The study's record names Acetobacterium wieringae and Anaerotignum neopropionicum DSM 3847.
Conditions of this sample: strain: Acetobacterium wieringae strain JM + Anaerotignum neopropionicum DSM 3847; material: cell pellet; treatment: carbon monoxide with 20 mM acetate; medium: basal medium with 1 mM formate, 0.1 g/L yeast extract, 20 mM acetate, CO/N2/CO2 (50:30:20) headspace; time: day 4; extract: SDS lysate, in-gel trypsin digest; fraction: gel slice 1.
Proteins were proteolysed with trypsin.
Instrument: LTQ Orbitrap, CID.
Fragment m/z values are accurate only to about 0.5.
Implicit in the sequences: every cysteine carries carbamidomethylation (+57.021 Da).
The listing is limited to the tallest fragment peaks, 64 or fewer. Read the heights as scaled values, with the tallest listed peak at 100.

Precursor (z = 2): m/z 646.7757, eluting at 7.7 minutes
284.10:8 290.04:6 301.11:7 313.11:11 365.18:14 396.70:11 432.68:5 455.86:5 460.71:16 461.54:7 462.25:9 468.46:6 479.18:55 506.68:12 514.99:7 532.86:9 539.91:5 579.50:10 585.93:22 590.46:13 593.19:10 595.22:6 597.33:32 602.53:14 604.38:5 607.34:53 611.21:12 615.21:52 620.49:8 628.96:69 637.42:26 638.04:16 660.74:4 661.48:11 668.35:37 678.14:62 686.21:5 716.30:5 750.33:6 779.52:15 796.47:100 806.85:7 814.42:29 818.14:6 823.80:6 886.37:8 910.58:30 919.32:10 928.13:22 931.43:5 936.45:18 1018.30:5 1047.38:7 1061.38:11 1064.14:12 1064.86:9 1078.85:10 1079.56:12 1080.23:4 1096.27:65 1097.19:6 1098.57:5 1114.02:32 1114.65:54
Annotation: y3 +GEC 365.18, y4 +N 479.18, y5 +Q 607.34, y6 +A 678.14, y8 +EE 936.45, y9²⁺ +K 532.86, b5 615.21, b6 +A 686.21, b7 +Q 814.42, b10 +NGE 1114.65, y2-H2O 290.04, y4-NH3 462.25, y8-NH3 919.32, y9-NH3 1047.38, b4-H2O 468.46, b5-H2O 597.33, b6-H2O 668.35, b7-H2O 796.47, b8-H2O 910.58, prec-H2O²⁺ 638.04
Rank 1: EVKEEAQNGEC
Match confidence: confident
Monoisotopic mass: 1291.5350 Da
Intensity explained: 52%
Backbone bonds with an ion: 7 of 10
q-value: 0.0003
Order not shown by the fragments: E1-V2, G9-E10